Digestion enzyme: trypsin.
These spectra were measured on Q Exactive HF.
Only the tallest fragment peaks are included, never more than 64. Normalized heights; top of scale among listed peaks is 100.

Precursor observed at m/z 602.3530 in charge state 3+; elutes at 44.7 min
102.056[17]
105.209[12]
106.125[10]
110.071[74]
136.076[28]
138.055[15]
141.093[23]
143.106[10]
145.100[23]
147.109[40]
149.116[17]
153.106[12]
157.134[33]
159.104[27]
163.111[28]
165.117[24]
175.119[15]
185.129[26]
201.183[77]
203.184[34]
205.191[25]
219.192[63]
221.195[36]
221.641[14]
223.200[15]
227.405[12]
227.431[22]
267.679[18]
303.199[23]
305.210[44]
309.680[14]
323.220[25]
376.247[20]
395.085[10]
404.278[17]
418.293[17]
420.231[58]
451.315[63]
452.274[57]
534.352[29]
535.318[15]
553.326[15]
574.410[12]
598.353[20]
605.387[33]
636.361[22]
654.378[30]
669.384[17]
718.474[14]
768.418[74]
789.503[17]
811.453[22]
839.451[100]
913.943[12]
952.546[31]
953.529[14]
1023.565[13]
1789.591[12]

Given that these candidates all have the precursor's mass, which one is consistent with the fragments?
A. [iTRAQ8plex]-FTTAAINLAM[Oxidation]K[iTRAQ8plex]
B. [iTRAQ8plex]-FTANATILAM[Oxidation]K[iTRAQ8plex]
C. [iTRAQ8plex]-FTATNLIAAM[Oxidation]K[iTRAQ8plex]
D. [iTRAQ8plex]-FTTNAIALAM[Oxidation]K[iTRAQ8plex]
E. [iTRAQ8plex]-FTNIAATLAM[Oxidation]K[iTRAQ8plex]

Choice D, [iTRAQ8plex]-FTTNAIALAM[Oxidation]K[iTRAQ8plex]. Matched b and y ions by option: 7 for A, 6 for B, 7 for C, 10 for D and 6 for E.

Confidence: 99%
Peak annotations: 305.210 whole tag, 451.315 y1, 452.274 b1, 534.352 y2-CH4SO, 535.318 b2-H2O, 553.326 b2, 598.353 y2, 605.387 y3-CH4SO, 636.361 b3-H2O, 654.378 b3, 669.384 y3, 718.474 y4-CH4SO, 768.418 b4, 811.453 a5, 839.451 b5, 952.546 b6, 1023.565 b7